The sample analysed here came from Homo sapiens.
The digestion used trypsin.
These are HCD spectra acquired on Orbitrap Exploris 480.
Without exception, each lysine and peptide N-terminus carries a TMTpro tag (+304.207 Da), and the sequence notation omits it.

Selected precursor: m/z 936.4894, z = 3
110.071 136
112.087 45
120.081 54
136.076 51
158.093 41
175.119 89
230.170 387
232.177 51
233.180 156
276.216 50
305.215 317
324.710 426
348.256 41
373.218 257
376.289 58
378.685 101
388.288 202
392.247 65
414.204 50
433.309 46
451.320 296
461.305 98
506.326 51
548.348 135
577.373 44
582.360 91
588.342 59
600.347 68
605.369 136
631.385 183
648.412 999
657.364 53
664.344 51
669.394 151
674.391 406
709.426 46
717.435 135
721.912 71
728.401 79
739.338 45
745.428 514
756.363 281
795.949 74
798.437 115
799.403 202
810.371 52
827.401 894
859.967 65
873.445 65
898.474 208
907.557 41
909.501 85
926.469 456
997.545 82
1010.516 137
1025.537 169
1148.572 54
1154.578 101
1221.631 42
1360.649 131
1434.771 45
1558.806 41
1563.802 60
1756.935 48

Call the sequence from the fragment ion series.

The precursor's neutral mass is 2806.446 Da, given m/z 936.4894 and charge 3+.

Starting from water plus a proton (19.018), the y series reads from the C-terminus:
y1 451.320: +432.302 = K(+304.21)
y2 582.360: +131.040 = M
y3 669.394: +87.034 = S
y4 798.437: +129.043 = E
Gap between the last y ion and the whole peptide (MH+): 2009.02 = an unresolved gap

From a start of one proton (1.007), the b ions read from the N-terminal end:
b1 392.247: +391.240 = S with the terminal +304.21
b2 548.348: +156.101 = R
b3 605.369: +57.021 = G
b4 756.363: +150.994 = C(+47.98)
b5 827.401: +71.038 = A
b6 926.469: +99.068 = V
b7 1025.537: +99.068 = V
b8 1154.578: +129.041 = E

The complement of y 798.437 lies 855.45 from b 1154.578: an unresolved gap

Partial sequence: SRGC[Trioxidation]AVVE[855.45 Da]ESMK.

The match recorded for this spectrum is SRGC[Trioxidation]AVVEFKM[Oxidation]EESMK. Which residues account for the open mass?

855.45 Da is FK[TMTpro]M[Oxidation]E, whose residues add up to 855.449.
Calculated mass 2806.449 Da; observed 2806.446 Da.

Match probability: 90%
Identified fragments:
451.320 y1
582.360 y2
669.394 y3
798.437 y4
392.247 b1
548.348 b2
605.369 b3
756.363 b4
378.685 b4²⁺
827.401 b5
414.204 b5²⁺
926.469 b6
1025.537 b7
1154.578 b8
433.309 y1-H2O
1010.516 y6-CH4SO
588.342 b3-NH3
739.338 b4-NH3
810.371 b5-NH3
577.373 a3
799.403 a5
898.474 a6
997.545 a7
709.426 int EFK
112.087 immonium R-NH3
120.081 immonium F
305.215 cleaved tag